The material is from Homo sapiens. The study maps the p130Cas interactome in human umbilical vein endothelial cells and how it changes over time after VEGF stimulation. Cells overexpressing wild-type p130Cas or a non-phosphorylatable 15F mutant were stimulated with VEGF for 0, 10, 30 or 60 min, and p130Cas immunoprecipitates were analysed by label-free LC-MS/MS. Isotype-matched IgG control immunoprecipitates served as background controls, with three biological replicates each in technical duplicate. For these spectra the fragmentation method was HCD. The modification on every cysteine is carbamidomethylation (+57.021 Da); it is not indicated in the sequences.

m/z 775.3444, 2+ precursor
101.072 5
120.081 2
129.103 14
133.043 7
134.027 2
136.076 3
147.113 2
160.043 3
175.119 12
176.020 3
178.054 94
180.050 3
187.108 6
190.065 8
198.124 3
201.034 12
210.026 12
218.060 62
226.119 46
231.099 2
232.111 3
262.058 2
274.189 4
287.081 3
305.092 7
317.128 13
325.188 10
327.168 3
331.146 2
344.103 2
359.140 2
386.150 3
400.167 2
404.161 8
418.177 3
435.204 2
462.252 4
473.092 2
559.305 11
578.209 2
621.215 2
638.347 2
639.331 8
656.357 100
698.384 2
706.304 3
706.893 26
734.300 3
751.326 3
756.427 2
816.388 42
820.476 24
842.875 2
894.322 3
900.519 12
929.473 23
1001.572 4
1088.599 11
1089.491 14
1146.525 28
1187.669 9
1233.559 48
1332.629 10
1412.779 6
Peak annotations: 133.043: imm. C(cam), 175.119: y1, 187.108: internal-VS, 190.065: a2, 218.060: b2, 274.189: y2, 287.081: internal-SGC-H2O, 305.092: internal-SGC, 317.128: b3, 331.146: internal-GCL, 386.150: b4-H2O, 404.161: b4, 418.177: internal-SGCL, 462.252: y4, 559.305: y5, 621.215: b6, 639.331: y6-NH3, 656.357: y6, 706.304: a7, 734.300: b7, 816.388: y7, 894.322: b8, 929.473: y8, 1146.525: y10, 1233.559: y11, 1332.629: y12
Top candidate: GCVSGCLCPPGMVR
ID confidence: 99%
Close rivals: none
Chemical formula: C61H104N20O19S4
Precursor error: +4.7 ppm
Cleavages seen: 10 of 13
Protein: von Willebrand factor (VWF, P04275)
Taxon: Homo sapiens
Neutral mass: 1548.674 Da
Order not shown by the fragments: G1-C2, G5-C6, G11-M12